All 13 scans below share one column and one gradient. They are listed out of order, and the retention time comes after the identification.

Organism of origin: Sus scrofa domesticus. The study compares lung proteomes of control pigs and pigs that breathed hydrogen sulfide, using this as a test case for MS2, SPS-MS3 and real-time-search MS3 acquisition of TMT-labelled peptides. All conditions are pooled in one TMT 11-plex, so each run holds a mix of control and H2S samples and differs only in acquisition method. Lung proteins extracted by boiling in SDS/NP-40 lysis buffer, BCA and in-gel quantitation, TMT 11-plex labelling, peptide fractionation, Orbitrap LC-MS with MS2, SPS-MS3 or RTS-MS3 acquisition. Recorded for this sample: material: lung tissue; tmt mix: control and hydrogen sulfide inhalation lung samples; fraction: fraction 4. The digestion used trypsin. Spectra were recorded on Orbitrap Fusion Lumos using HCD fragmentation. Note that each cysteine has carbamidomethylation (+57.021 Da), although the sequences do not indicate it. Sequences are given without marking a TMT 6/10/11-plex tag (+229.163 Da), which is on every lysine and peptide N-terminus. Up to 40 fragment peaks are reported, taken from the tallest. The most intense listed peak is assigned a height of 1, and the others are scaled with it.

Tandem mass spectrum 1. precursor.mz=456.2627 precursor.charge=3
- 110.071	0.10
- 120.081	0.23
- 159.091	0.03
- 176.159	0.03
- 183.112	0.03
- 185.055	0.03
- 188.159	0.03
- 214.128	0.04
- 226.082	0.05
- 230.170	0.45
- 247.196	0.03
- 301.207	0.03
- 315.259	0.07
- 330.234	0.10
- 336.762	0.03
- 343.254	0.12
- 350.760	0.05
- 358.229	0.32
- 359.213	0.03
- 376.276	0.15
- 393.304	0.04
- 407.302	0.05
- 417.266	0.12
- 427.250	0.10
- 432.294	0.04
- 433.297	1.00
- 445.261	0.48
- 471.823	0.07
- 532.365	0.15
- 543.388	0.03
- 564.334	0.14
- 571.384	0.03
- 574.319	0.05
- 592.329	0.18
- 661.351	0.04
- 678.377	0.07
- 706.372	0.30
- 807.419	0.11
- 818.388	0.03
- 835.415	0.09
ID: QSFNEVGK
Probability correct: 99%
Other candidates: nothing close
Explained peaks:
y2+	433.30
b2+	445.26
tag ion	230.17
b1+	358.23
b4+	706.37
Imm-F	120.08
b3+	592.33
y3+	532.37
y1+	376.28
a3+	564.33
a2+	417.27
a5+	807.42
b2-H2O+	427.25
a1+	330.23
b5+	835.42
a4+	678.38
b3-H2O+	574.32
b5-NH3+	818.39
RT (min): 76.3

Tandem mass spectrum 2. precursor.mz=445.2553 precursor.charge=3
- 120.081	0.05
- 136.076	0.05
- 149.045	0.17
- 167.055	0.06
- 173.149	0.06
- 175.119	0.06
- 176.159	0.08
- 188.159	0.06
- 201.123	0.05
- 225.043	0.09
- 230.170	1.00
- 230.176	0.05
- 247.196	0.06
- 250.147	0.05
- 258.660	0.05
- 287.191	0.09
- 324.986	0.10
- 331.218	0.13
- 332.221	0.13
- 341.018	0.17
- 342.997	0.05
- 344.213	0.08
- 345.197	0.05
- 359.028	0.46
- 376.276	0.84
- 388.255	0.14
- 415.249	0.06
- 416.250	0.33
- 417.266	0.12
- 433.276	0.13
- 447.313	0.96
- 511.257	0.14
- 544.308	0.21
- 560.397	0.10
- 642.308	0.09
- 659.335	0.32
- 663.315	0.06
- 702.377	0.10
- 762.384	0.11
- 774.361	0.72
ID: WQDDLAK
Probability correct: 99%
Other candidates: nothing close
Explained peaks:
tag ion	230.17
y2+	447.31
y1+	376.28
b4+	774.36
b1+	416.25
b3+	659.34
b2+	544.31
a1+	388.26
y3+	560.40
b3-NH3+	642.31
RT (min): 105.7

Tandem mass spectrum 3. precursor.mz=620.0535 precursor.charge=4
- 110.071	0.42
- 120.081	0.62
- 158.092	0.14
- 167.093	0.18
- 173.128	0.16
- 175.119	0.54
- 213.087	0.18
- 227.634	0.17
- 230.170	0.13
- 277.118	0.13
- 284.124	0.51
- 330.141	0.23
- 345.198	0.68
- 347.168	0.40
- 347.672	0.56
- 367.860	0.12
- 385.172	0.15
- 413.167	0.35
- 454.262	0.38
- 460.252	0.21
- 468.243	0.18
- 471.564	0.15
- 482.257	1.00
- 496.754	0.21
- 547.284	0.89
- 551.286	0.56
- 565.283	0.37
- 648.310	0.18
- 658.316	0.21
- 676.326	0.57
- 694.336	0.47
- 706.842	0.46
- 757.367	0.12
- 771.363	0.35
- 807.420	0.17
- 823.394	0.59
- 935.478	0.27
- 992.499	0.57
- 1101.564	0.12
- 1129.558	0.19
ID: DHPDLQGHPADEIFESIGDR
Probability correct: 99%
Other candidates: nothing close
Explained peaks:
b2+	482.26
y5+	547.28
b1+	345.20
Imm-F	120.08
y7+	823.39
y6+	676.33
b7+	992.50
b4++	347.67
y1+	175.12
internal PAD	284.12
b4+	694.34
b11++	706.84
Imm-H	110.07
y3+	347.17
a2+	454.26
b8++	565.28
internal PADE	413.17
b12++	771.36
b6+	935.48
y3-NH3+	330.14
b7++	496.75
y6-H2O+	658.32
y4+	460.25
b8+	1129.56
internal PDLQGH	648.31
internal PD	213.09
b6++	468.24
b5+	807.42
b11+++	471.56
y1-NH3+	158.09
internal FE	277.12
tag ion	230.17
a8+	1101.56
RT (min): 117.4

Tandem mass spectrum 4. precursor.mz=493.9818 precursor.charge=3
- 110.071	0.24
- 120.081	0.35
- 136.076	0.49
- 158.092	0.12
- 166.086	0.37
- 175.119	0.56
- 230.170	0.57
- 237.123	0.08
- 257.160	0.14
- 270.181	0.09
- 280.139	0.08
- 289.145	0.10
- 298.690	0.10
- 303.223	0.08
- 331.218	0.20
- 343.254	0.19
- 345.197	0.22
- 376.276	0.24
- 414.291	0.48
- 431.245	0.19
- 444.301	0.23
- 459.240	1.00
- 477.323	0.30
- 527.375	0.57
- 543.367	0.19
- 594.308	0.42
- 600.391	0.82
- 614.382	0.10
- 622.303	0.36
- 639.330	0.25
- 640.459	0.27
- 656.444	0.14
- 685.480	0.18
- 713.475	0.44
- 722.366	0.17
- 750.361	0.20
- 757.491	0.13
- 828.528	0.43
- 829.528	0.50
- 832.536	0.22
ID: LALLPEHTK
Probability correct: 99%
Other candidates: nothing close
Explained peaks:
b3+	527.38
tag ion	230.17
b2+	414.29
y2+	477.32
b4+	640.46
y1+	376.28
Imm-H	110.07
b1+	343.25
y3+	614.38
y3-H2O++	298.69
RT (min): 97.8

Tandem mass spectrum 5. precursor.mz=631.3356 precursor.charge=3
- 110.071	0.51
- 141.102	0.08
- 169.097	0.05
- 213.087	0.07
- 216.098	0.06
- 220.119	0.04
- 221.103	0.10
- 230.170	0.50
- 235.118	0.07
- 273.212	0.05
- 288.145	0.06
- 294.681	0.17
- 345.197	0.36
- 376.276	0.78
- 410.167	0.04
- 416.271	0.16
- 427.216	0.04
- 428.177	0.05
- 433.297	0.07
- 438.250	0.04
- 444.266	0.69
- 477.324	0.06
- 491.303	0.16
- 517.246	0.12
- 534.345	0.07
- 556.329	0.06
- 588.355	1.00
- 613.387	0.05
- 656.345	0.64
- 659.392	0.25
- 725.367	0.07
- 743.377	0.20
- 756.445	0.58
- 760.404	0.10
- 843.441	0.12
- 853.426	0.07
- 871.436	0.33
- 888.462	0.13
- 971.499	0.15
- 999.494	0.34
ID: DVPDSQQHPAPDK
Probability correct: 99%
Other candidates: nothing close
Explained peaks:
y3+	588.36
y1+	376.28
b2+	444.27
b4+	656.35
y5+	756.45
Imm-H	110.07
tag ion	230.17
b1+	345.20
b7+	999.49
b6+	871.44
y4+	659.39
b5+	743.38
y3++	294.68
y2+	491.30
a2+	416.27
a7+	971.50
a6+	843.44
internal PA-CO	141.10
b5-H2O+	725.37
internal PD	213.09
internal HP	235.12
b6-H2O+	853.43
internal SQ	216.10
internal PA	169.10
internal PDSQ	428.18
y6-H2O++	438.25
RT (min): 55.7

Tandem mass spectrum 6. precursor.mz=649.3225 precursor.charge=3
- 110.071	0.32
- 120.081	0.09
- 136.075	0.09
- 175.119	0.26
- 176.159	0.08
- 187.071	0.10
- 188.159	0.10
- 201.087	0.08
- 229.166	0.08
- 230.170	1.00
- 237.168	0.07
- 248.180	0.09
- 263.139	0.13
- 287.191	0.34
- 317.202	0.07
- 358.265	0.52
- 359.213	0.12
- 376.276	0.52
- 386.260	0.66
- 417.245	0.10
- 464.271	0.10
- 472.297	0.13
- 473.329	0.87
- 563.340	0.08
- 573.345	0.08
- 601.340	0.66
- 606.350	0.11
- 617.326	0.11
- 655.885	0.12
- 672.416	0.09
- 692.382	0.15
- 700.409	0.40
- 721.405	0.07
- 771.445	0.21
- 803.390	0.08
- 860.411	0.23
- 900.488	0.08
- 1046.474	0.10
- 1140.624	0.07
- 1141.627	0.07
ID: ELEVAEGEGGEAELER
Probability correct: 99%
Other candidates: nothing close
Explained peaks:
tag ion	230.17
b3+	601.34
b4+	700.41
y1+	175.12
y8+	860.41
b5+	771.45
b2+	472.30
b1+	359.21
y5+	617.33
y3+	417.25
y10+	1046.47
a4+	672.42
a3+	573.35
b6+	900.49
y7+	803.39
RT (min): 106.5

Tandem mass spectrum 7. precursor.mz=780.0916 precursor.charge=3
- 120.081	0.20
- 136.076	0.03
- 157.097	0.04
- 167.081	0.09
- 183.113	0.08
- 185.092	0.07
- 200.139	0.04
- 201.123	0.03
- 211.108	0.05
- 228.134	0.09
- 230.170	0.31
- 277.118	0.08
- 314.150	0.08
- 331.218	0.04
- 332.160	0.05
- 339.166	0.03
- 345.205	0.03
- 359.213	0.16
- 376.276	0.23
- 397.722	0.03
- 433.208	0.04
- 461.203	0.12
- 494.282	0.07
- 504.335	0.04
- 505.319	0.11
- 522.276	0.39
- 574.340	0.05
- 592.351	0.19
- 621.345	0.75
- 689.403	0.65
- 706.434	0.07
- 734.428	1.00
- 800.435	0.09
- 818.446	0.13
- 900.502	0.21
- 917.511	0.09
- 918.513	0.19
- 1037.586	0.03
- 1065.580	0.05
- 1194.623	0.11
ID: EYVLPSFEVQVEPSEK
Probability correct: 99%
Other candidates: nothing close
Explained peaks:
b4+	734.43
b3+	621.35
y4+	689.40
b2+	522.28
tag ion	230.17
y1+	376.28
b6-H2O+	900.50
Imm-F	120.08
y3+	592.35
b6+	918.51
b1+	359.21
y5+	818.45
internal PSFE	461.20
y2+	505.32
b8+	1194.62
y6+	917.51
y5-H2O+	800.44
internal VQ	228.13
internal PS-H2O	167.08
internal FE	277.12
internal PSF-H2O	314.15
a4+	706.43
internal PS	185.09
a2+	494.28
y3-H2O+	574.34
b7+	1065.58
internal PSF	332.16
internal PS-CO	157.10
internal VQ-CO	200.14
a1+	331.22
a7+	1037.59
Imm-Y	136.08
y4++	345.21
RT (min): 145.5

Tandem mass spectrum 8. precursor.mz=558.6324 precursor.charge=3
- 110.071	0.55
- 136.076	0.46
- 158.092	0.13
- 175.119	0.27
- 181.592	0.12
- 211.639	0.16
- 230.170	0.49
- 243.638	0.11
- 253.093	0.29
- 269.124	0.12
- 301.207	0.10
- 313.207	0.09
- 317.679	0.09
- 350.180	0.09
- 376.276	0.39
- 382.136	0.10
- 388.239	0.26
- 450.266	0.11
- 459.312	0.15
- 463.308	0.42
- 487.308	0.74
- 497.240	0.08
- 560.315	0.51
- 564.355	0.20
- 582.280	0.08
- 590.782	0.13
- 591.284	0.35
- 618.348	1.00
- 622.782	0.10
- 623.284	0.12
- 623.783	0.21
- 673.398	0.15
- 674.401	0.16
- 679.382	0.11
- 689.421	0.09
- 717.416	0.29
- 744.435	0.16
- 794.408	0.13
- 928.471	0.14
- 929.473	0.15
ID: ASVMVYDDTSK
Probability correct: 99%
Other candidates: nothing close
Explained peaks:
b4+	618.35
b3+	487.31
tag ion	230.17
Imm-Y	136.08
y2+	463.31
y1+	376.28
b5+	717.42
b2+	388.24
y3+	564.36
a3+	459.31
y5+	794.41
y4+	679.38
b1+	301.21
a5+	689.42
RT (min): 99.8

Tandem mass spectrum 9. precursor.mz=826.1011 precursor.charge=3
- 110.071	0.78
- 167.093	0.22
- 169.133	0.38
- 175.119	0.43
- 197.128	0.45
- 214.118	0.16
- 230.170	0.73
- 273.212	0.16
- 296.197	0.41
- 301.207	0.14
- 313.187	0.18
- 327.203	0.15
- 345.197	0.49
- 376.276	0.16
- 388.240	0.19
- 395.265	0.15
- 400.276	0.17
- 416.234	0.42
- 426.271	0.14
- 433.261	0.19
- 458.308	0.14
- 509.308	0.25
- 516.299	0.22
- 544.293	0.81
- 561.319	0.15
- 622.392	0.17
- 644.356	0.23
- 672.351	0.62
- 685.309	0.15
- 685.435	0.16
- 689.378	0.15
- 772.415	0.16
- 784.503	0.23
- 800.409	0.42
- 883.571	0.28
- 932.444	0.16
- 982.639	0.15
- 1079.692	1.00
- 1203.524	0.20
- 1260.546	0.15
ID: DAQQQCQDGHPVVVNILIGR
Probability correct: 99%
Other candidates: nothing close
Explained peaks:
y10+	1079.69
b3+	544.29
Imm-H	110.07
tag ion	230.17
b4+	672.35
b1+	345.20
internal PV	197.13
y1+	175.12
b5+	800.41
b2+	416.23
internal PVV	296.20
internal PV-CO	169.13
y8+	883.57
internal PVVVN	509.31
a4+	644.36
y7+	784.50
a3+	516.30
b8+	1203.52
a2+	388.24
internal VVN	313.19
internal PVVVNI	622.39
y6+	685.44
a5+	772.42
internal VN	214.12
internal PVVV	395.27
b9+	1260.55
y9+	982.64
internal VNI	327.20
y4+	458.31
internal VVNI	426.27
RT (min): 115.8

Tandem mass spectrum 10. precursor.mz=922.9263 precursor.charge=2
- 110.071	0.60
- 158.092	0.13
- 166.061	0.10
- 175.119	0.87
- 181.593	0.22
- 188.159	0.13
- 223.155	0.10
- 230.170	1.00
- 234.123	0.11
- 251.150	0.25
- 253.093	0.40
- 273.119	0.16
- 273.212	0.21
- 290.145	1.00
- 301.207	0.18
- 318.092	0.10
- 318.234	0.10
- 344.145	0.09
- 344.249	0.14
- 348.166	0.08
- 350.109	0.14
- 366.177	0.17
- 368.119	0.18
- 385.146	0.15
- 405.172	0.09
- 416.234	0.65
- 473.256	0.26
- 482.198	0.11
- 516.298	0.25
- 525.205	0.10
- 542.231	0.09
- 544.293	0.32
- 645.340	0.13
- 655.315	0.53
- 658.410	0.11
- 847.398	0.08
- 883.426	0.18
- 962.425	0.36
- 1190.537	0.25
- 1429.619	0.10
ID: ADGATSDDLDLHDDR
Probability correct: 99%
Other candidates: nothing close
Explained peaks:
y2+	290.15
tag ion	230.17
y1+	175.12
b2+	416.23
Imm-H	110.07
y5+	655.32
internal HD	253.09
b8+	962.43
b4+	544.29
b3+	473.26
b10+	1190.54
internal LH	251.15
a4+	516.30
a1+	273.21
internal HDD	368.12
y7+	883.43
b1+	301.21
internal DLH	366.18
y2-NH3+	273.12
b5+	645.34
y1-NH3+	158.09
internal LH-CO	223.16
y13+	1429.62
y4-NH3+	525.21
internal SDD	318.09
y4+	542.23
internal DDL	344.15
y3+	405.17
b7+	847.40
RT (min): 70.9

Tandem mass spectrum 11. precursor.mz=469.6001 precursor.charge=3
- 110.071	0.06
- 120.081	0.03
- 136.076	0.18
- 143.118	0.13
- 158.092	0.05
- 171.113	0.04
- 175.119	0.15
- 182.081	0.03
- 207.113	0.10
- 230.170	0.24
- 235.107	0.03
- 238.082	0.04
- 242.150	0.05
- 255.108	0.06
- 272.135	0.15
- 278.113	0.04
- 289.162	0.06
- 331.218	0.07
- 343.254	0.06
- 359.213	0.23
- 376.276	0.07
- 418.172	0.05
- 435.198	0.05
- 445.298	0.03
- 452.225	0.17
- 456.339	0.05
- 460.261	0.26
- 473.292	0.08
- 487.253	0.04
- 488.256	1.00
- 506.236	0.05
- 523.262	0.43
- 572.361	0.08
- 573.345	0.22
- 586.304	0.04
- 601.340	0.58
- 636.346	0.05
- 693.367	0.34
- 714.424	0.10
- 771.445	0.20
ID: EELIGIAYNR
Probability correct: 99%
Other candidates: nothing close
Explained peaks:
b2+	488.26
b3+	601.34
y4+	523.26
y6+	693.37
a2+	460.26
tag ion	230.17
b1+	359.21
a3+	573.35
b5+	771.45
Imm-Y	136.08
y3+	452.23
y1+	175.12
y2-NH3+	272.14
internal IG-CO	143.12
internal AY-CO	207.11
b4+	714.42
a1+	331.22
y2+	289.16
internal GIA	242.15
y4-NH3+	506.24
y3-NH3+	435.20
y5+	636.35
y1-NH3+	158.09
internal IG	171.11
internal YN	278.11
internal AY	235.11
RT (min): 116.4

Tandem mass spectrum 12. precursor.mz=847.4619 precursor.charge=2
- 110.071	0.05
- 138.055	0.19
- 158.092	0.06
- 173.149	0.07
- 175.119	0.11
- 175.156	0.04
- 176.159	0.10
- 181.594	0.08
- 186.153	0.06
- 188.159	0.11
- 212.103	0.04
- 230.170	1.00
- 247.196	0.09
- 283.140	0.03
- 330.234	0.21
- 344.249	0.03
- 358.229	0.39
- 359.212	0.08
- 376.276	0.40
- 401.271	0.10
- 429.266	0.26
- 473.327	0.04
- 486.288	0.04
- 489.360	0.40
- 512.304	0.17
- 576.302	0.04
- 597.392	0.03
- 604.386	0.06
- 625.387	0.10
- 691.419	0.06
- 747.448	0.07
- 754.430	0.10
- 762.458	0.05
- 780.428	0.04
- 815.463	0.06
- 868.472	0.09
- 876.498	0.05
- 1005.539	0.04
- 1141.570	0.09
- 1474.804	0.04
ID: QAM(+15.99)LENASDIK
Probability correct: 99%
Other candidates: nothing close
Explained peaks:
tag ion	230.17
y2+	489.36
y1+	376.28
b1+	358.23
b2+	429.27
a1+	330.23
b3-CH4SO+	512.30
b4-CH4SO+	625.39
a2+	401.27
b5-CH4SO+	754.43
b6-CH4SO+	868.47
b9-CH4SO+	1141.57
y4+	691.42
y3+	604.39
precursor-CH4SO++	815.46
y6+	876.50
y5+	762.46
b3+	576.30
y7+	1005.54
RT (min): 85.1

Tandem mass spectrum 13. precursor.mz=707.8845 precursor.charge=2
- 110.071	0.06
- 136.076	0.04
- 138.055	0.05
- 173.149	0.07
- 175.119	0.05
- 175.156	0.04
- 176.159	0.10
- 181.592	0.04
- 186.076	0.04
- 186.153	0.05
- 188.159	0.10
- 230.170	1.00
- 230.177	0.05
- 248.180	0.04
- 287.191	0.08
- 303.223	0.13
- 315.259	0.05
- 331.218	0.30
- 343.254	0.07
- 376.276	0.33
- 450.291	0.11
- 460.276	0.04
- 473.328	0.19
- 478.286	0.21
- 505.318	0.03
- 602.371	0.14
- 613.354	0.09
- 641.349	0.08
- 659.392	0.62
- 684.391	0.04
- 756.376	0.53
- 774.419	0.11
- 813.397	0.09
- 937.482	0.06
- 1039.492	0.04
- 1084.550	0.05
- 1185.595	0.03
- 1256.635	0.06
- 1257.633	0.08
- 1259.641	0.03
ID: TFYDGPEK
Probability correct: 99%
Other candidates: nothing close
Explained peaks:
tag ion	230.17
y4+	659.39
b4+	756.38
y1+	376.28
b1+	331.22
b2+	478.29
y3+	602.37
a1+	303.22
a2+	450.29
y5+	774.42
b5+	813.40
a3+	613.35
b3+	641.35
y6+	937.48
y7+	1084.55
Imm-Y	136.08
b2-H2O+	460.28
b7+	1039.49
y2+	505.32
RT (min): 92.4